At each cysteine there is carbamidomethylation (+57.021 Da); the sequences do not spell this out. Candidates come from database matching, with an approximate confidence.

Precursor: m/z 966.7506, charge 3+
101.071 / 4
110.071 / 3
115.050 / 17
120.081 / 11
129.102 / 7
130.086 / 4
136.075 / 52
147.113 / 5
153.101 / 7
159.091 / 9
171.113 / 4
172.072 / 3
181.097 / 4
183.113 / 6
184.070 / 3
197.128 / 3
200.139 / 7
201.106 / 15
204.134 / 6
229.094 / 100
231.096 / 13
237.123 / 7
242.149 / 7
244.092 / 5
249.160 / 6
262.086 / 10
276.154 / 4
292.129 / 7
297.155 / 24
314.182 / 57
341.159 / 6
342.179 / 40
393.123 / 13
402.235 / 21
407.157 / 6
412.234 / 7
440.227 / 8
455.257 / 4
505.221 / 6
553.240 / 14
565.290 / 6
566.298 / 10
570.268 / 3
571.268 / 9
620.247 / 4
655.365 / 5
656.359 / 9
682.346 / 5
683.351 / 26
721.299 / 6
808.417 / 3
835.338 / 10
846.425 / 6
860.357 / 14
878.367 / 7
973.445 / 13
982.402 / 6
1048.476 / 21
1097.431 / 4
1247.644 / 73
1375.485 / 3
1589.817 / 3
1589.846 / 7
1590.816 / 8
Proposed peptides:
1. M(+15.99)NMVDGLTLGALYQDYDFNTDDNEK (75%)
2. MNM(+15.99)VDGLTLGALYQDYDFNTDDNEK (20%)
Neutral mass: 2897.230 Da
Marked peaks for the first candidate:
m/z 101.071: imm. Q
m/z 120.081: imm. F
m/z 129.102: y1-H2O
m/z 130.086: y1-NH3
m/z 136.075: imm. Y
m/z 147.113: y1
m/z 242.149: int(LGA)
m/z 262.086: b2
m/z 276.154: y2
m/z 393.123: b3
m/z 407.157: int(YQD)
m/z 505.221: y4
m/z 620.247: y5
m/z 721.299: y6
m/z 835.338: y7
m/z 860.357: b8-H2O
m/z 878.367: b8
m/z 973.445: b9-H2O
m/z 982.402: y8
m/z 1048.476: b10
m/z 1097.431: y9

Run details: The digesting enzyme was trypsin. Data acquired on Q Exactive. Note that fragments of known charge are reported as if singly charged.